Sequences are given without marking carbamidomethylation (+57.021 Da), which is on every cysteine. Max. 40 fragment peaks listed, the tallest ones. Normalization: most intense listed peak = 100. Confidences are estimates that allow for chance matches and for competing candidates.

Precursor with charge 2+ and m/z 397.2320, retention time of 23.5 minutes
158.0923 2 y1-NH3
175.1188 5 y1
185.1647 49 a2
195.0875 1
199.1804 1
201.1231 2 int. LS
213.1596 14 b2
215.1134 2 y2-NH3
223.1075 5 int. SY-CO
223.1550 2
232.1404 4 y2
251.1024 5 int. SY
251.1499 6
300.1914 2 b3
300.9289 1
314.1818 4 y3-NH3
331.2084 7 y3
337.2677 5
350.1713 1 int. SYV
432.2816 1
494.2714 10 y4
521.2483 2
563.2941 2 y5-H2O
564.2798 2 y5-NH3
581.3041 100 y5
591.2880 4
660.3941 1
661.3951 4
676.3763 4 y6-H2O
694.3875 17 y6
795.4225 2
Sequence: VLSYVGR [99%]
Calculated mass: 792.4494 Da | Share of listed intensity explained: 89% | Bond coverage: 6 of 6 | Precursor neutral mass: 792.449 Da

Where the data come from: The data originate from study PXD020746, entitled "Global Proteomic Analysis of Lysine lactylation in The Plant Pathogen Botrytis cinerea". Experimental condition: organism: Botrytis cinerea; strain: B05.10; material: mycelium; genotype: wild type; medium: YEPD; extract: anti-lactyllysine enriched tryptic peptides. Proteolysis was carried out with trypsin. These are HCD spectra acquired on Q Exactive HF.